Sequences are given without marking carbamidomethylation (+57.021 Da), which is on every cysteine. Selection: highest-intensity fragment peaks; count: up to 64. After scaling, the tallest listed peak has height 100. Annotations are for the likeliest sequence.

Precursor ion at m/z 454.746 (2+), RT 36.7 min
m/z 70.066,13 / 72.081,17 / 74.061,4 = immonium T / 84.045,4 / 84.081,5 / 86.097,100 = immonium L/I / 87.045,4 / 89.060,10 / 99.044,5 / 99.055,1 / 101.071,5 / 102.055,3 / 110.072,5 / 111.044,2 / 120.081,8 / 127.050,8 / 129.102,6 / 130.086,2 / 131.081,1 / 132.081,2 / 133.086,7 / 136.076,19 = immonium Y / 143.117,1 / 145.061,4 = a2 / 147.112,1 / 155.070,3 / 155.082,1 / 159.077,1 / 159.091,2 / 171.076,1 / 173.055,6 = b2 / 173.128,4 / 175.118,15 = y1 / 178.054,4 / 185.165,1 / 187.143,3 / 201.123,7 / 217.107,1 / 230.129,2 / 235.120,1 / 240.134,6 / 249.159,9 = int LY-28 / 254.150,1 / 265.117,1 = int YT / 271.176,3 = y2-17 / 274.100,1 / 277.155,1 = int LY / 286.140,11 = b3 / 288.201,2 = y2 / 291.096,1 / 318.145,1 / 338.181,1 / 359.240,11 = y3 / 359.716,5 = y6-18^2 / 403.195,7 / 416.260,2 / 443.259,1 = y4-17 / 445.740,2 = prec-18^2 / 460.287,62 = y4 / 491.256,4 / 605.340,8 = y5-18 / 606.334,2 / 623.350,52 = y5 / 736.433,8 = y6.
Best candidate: GDLYTALR
Posterior probability: 99%
PTMs: none | Explained intensity: 65% | Bonds covered: 6 of 7 | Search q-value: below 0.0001 | From protein: Cyclopropane-fatty-acyl-phospholipid synthase (RAM_23005, A0A9R0NYM8) | Protein's organism: Amycolatopsis mediterranei | Residues the ladder does not order: G1-D2

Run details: Species: Amycolatopsis mediterranei S699. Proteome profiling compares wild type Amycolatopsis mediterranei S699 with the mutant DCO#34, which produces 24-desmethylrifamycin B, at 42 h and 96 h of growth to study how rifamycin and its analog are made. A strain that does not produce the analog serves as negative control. Recorded for this sample: material: cells. The protease here was trypsin. For these measurements the instrument was Q Exactive.